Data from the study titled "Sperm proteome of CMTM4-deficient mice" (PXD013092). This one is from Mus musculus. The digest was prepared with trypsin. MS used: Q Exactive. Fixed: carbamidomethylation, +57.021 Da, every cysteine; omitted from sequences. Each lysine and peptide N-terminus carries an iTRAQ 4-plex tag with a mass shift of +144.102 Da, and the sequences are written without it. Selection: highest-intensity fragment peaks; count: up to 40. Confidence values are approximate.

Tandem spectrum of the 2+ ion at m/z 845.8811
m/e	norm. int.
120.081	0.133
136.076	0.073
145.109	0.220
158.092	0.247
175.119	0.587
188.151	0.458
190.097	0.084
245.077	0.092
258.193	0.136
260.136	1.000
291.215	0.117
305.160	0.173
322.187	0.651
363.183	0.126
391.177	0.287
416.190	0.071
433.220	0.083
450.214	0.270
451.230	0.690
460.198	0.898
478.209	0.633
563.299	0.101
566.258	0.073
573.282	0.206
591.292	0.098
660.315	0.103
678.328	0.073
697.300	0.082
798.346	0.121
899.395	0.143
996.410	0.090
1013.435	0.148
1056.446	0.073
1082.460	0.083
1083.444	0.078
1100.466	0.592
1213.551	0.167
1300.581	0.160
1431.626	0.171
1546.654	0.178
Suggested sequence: DMSISNTTMDEFR, probability 99%
Modified residues: only the fixed ones
Molecular formula: C66[13C]3H111N18[15N]O26S2
Theoretical neutral mass: 1689.7460 Da
Precursor error: +1.0 ppm
Bonds covered: 12 of 12
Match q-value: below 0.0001
Neutral mass: 1689.748 Da
Stretches of unproven order: none
Peaks accounted for:
- 175.119: y1+ +R
- 322.187: y2+ +F
- 451.230: y3+ +E
- 566.258: y4+ +D
- 697.300: y5+ +M
- 798.346: y6+ +T
- 899.395: y7+ +T
- 1013.435: y8+ +N
- 1100.466: y9+ +S
- 1213.551: y10+ +I
- 1300.581: y11+ +S
- 1431.626: y12+ +M
- 260.136: b1+ +D
- 391.177: b2+ +M
- 478.209: b3+ +S
- 591.292: b4+ +I
- 678.328: b5+ +S
- 158.092: y1-NH3+
- 305.160: y2-NH3+
- 433.220: y3-H2O+
- 996.410: y8-NH3+
- 1082.460: y9-H2O+
- 1083.444: y9-NH3+
- 460.198: b3-H2O+
- 573.282: b4-H2O+
- 660.315: b5-H2O+
- 363.183: a2+
- 450.214: a3+
- 563.299: a4+
- 245.077: internal DE
- 120.081: imm. F
- 145.109: whole tag